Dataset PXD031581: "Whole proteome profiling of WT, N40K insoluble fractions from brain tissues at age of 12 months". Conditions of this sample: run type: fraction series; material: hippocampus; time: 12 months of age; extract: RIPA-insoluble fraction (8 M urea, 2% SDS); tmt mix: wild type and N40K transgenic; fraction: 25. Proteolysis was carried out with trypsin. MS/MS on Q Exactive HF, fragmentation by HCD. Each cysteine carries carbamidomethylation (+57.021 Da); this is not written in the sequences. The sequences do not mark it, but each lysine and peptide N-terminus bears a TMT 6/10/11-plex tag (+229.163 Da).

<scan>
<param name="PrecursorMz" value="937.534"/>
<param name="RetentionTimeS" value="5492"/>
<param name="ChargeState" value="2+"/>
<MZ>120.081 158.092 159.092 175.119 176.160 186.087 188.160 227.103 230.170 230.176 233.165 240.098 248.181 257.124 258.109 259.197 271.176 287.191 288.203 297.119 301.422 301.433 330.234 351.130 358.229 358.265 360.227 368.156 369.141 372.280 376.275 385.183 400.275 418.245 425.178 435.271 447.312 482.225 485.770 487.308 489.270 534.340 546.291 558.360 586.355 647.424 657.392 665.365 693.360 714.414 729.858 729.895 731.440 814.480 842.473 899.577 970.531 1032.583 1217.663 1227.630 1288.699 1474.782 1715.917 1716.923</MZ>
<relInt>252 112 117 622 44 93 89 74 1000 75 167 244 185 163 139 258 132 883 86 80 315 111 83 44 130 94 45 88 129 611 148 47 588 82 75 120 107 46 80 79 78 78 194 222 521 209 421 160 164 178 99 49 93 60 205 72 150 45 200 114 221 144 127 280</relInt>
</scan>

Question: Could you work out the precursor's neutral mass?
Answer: A neutral mass of 1873.053 Da follows from (m/z − 1.00728) × 2.

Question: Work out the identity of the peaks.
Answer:
120.081	immonium F
158.092	y1-NH3
159.092	immonium W
175.119	y1
186.087	int GQ
230.170	whole tag
240.098	int QE-H2O
257.124	int QQ
258.109	int QE
259.197	a1
271.176	y2-NH3
287.191	b1
288.203	y2
360.227	int LVF
372.280	a2
385.183	int QQQ
400.275	b2
418.245	y3-NH3
435.271	y3
489.270	int ELVF
534.340	y4
558.360	a3
586.355	b3
647.424	y5
657.392	b4
714.414	b5
814.480	a6
842.473	b6
970.531	b7
1032.583	y8
1217.663	y10
1227.630	b9
1288.699	y11
1474.782	y12

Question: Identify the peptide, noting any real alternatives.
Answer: GLWAGQQQELVFLR
Estimated probability: 99%

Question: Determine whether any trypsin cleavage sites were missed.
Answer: Zero.

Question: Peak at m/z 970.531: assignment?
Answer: m/z 970.531 represents b7, namely the first 7 residues (GLWAGQQ), charge 1+.